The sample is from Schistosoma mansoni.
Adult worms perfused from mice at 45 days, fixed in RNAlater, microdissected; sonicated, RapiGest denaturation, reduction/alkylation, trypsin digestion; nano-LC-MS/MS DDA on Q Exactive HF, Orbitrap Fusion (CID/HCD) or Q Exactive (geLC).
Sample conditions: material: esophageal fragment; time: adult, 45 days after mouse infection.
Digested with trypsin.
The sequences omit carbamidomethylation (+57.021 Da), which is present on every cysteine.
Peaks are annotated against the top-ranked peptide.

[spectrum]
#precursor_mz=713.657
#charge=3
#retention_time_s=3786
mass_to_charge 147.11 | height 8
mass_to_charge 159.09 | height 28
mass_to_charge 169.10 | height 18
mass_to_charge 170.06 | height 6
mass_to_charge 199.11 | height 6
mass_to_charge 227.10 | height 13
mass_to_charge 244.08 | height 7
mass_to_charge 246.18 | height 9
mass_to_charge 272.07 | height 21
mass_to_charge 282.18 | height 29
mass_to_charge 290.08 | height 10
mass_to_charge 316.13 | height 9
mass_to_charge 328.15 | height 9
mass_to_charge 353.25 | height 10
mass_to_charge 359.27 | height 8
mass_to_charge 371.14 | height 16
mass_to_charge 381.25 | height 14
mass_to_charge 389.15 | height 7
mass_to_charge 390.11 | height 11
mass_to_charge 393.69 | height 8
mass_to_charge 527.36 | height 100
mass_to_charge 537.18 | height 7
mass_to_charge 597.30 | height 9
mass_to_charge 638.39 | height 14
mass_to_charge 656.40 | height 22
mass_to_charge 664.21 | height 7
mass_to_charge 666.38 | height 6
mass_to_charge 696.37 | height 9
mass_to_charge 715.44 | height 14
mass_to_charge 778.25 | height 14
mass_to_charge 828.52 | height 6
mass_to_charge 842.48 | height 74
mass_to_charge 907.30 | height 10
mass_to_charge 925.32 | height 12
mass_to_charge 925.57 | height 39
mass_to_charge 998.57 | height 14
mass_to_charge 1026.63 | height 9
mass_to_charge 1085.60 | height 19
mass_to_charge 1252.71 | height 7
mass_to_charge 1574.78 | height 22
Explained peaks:
y1+ +K 147.11
y2+ +V 246.18
y3+ +L 359.27
y5+ +PA 527.36
y6+ +E 656.40
y7+ +W 842.48
y9+ +GV 998.57
y10+ +S 1085.60
b2+ +EC 290.08
b3+ +V 389.15
b5+ +CD 664.21
b6+ +N 778.25
b7+ +F 925.32
y6-H2O+ 638.39
b2-H2O+ 272.07
b3-H2O+ 371.14
b7-H2O+ 907.30
PA internal 169.10
EP-CO internal 199.11
EP internal 227.10
PAL internal 282.18
WE internal 316.13
PALV internal 381.25
CDN internal 390.11
CDNF internal 537.18
Imm-W 159.09
Putative peptide: ECVCDNFESGVWEPALVK - 99%
Elemental formula: C93H139N23O31S2 | Calculated monoisotopic mass: 2137.9449 Da | Bond coverage: 13 of 17 | Species: Schistosoma mansoni | Order not shown by the fragments: E1-C2, C4-D5, G10-V11, P14-A15
Probable co-eluting peptide: EKSEAELTPETPLEAALALK (3+, m/z 714.05): y7+ 715.44, y8+ 828.52, y9+ 925.57, y10+ 1026.63, y12+ 1252.71